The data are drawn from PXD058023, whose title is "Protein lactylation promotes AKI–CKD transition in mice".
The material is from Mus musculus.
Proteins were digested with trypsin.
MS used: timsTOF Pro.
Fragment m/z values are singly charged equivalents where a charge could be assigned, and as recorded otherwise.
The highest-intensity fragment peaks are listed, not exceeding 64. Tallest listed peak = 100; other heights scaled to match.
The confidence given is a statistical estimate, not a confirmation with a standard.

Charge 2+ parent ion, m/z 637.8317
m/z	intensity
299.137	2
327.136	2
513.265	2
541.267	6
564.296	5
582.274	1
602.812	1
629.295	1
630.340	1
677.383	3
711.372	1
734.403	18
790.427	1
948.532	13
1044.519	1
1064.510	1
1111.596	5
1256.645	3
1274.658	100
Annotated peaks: 564.296 -> y6 | 677.383 -> y7 +L | 734.403 -> y8 +G | 948.532 -> y9 +K(hib) | 1111.596 -> y10 +Y | 327.136 -> b2 +YY | 541.267 -> b3 +K(hib) | 711.372 -> b5 +GL | 299.137 -> a2 | 513.265 -> a3 | 1274.658 -> precursor
Putative peptide: YYK(hib)GLGTSTAK, high
Elemental formula: C58H91N13O19
Theoretical neutral mass: 1273.6554 Da
Explained intensity: 93%
Backbone bonds with an ion: 5 of 10
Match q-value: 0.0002
Source protein: DNA topoisomerase 2-beta (Top2b, Q64511)
Taxon: Mus musculus
Residues the ladder does not order: G6-K11